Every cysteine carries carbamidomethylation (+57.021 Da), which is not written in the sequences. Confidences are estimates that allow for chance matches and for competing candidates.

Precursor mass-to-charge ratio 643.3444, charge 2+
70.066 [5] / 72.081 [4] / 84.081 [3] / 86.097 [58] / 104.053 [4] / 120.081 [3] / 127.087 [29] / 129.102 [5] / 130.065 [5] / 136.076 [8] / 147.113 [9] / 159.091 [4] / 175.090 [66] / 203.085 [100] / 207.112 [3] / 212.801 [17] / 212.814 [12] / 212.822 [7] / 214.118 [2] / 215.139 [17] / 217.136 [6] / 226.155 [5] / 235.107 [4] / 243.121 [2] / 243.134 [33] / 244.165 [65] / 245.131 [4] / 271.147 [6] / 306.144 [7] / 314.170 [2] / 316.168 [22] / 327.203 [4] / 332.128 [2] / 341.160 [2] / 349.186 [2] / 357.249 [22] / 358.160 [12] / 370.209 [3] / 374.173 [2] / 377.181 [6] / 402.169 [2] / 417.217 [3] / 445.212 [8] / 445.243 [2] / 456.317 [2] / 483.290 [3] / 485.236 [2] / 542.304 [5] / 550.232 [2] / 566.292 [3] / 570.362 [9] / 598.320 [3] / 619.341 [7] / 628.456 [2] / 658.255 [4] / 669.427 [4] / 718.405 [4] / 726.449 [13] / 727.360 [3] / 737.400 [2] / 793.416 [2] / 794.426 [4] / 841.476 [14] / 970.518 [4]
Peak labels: 147.11 = y1; 244.17 = y2; 357.25 = y3; 456.32 = y4; 570.36 = y5; 669.43 = y6; 726.45 = y7; 841.48 = y8; 970.52 = y9; 542.30 = y10^2+; 203.09 = b2; 316.17 = b3; 445.21 = b4; 129.10 = y1-H2O; 226.16 = y2-H2O; 175.09 = a2; 417.22 = a4; 214.12 = internal VN; 215.14 = internal LE-CO; 217.14 = internal ML-CO; 243.13 = internal LE; 245.13 = internal ML; 327.20 = internal NVL; 358.16 = internal LED; 370.21 = internal GVNV; 374.17 = internal MLE; 70.07 = immonium P; 72.08 = immonium V; 84.08 = immonium K-NH3; 86.10 = immonium L/I; 104.05 = immonium M
Candidates:
#1 AMLEDGVNVLPK - 99%
Mods: none; Molecular formula: C56H96N14O18S; Monoisotopic mass: 1284.6748 Da; Precursor mass error: -0.4 ppm; Bonds covered: 10 of 11; Protein match: Spermidine synthase (CNAG_03476, J9VTF4); Neutral mass: 1284.674 Da; Order taken from the database: A1-M2

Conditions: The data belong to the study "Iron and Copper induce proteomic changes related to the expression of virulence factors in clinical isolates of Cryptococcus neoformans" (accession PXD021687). The sample originates from Cryptococcus neoformans VNI. The sample: strain: clinical isolate 2807 (VNI); material: cytoplasmic protein extract of yeast cells; medium: minimal medium. The proteins underwent trypsin digestion. Data were collected on Q Exactive HF.